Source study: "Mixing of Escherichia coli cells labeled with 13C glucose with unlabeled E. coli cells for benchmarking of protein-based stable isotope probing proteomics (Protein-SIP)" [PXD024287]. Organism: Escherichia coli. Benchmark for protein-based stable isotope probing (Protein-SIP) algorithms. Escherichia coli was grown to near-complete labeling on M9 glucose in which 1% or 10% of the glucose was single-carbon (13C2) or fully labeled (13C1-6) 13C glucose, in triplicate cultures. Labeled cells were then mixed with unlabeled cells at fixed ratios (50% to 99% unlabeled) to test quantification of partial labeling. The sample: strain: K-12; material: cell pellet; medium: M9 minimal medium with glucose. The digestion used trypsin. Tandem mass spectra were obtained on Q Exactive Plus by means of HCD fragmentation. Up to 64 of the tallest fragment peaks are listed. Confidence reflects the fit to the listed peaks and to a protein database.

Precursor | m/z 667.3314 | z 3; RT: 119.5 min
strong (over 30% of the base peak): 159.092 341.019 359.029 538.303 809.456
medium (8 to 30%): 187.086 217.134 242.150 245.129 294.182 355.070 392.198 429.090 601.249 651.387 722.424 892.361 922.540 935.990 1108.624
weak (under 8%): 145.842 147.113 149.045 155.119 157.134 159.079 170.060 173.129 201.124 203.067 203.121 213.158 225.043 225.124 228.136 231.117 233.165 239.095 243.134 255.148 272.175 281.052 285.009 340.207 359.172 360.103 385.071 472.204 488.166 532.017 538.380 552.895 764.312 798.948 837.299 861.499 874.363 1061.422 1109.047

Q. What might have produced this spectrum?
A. LQDDEYQWLSALPFFK
Match confidence: 99%

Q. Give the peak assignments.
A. {"y1": 147.113, "y2": 294.182, "y4": 538.303, "y5": 651.387, "y6": 722.424, "y7": 809.456, "y8": 922.540, "y9": 1108.624, "b2": 242.150, "b4": 472.204, "b5": 601.249, "b6": 764.312, "b7": 892.361, "b2-NH3": 225.124, "b7-H2O": 874.363, "b8-NH3": 1061.422, "internal LS-CO": 173.129, "internal LS": 201.124, "internal PF-CO": 217.134, "internal PF": 245.129, "internal DDE": 360.103, "internal PFF": 392.198, "internal QDDE": 488.166, "imm(W)": 159.092}

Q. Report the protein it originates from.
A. Nicotinate phosphoribosyltransferase (pncB, Q8XDE8), residues 66 to 81.

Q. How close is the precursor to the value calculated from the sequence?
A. Calculation gives m/z 667.3315, hence an error of -0.2 ppm.

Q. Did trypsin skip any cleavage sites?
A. No missed sites.

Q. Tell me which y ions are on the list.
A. y1, y2, y4, y5, y6, y7, y8 and y9.